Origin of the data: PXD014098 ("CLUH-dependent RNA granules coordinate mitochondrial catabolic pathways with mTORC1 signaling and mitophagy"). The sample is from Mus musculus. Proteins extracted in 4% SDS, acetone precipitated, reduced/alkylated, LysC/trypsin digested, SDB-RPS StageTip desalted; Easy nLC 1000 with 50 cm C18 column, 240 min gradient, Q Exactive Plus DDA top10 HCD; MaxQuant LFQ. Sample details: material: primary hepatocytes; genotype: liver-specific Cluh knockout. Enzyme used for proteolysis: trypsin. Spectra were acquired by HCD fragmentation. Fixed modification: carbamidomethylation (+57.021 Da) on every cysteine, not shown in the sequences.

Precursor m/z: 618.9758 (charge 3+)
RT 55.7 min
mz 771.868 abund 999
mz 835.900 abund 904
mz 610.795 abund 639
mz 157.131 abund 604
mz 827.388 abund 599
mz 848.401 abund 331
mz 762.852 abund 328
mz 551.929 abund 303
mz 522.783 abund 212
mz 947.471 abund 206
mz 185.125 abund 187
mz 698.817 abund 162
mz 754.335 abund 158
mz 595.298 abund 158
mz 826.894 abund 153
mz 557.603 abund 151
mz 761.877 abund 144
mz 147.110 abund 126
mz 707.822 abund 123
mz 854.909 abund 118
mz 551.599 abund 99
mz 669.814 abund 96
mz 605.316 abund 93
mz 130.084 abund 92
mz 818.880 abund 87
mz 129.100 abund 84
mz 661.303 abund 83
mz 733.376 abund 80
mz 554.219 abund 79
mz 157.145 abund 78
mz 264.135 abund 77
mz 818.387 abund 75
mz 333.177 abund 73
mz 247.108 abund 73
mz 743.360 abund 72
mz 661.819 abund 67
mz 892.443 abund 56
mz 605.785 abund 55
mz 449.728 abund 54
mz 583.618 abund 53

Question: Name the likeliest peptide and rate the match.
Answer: ALQGYYDVRRANDADK - very strong, 99%

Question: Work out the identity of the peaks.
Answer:
333.177 → y3
522.783 → y9^2
743.360 → y12^2
771.868 → y13^2
835.900 → y14^2
557.603 → y14^3
892.443 → y15^2
595.298 → y15^3
761.877 → b13^2
854.909 → b15^2
826.894 → y14-H2O^2
827.388 → y14-NH3^2